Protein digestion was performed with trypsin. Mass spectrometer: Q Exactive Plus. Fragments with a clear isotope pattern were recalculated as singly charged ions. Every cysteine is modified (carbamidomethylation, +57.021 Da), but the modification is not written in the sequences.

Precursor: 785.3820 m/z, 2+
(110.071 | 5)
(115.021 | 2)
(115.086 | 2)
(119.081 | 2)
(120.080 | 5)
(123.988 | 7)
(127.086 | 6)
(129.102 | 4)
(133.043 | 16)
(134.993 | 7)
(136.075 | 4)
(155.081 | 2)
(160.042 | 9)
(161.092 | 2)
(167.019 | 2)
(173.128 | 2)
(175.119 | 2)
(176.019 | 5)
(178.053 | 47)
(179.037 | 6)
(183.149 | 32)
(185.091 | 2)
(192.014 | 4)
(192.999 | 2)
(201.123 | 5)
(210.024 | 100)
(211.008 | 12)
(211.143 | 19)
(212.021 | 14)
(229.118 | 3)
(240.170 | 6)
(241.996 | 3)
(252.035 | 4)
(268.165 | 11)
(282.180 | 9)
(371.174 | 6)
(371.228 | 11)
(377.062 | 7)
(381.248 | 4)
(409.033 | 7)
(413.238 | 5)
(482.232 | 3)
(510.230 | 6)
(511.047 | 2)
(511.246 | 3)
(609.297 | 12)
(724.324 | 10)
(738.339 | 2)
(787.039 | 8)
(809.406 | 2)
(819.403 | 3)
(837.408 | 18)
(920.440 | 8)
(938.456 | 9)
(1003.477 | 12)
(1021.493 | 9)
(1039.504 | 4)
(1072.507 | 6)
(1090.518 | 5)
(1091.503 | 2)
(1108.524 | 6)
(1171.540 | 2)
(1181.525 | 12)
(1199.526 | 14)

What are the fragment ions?
immonium H = 110.071 | immonium C(cam) = 133.043 | y2 = 161.092 | a2 = 173.128 | b2 = 201.123 | internal PLA = 282.180 | internal CPL = 371.174 | y4 = 371.228 | a5 = 482.232 | b5 = 510.230 | b10-H2O^2+ = 511.246 | b6 = 609.297 | b7 = 724.324 | b8-H2O = 819.403 | b8 = 837.408 | b9-H2O = 920.440 | b9 = 938.456 | b10-H2O = 1021.493 | b10 = 1039.504 | a11 = 1171.540 | b11-H2O = 1181.525 | b11 = 1199.526

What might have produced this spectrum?
#1 VTGDHVDLTTCPLAA	very strong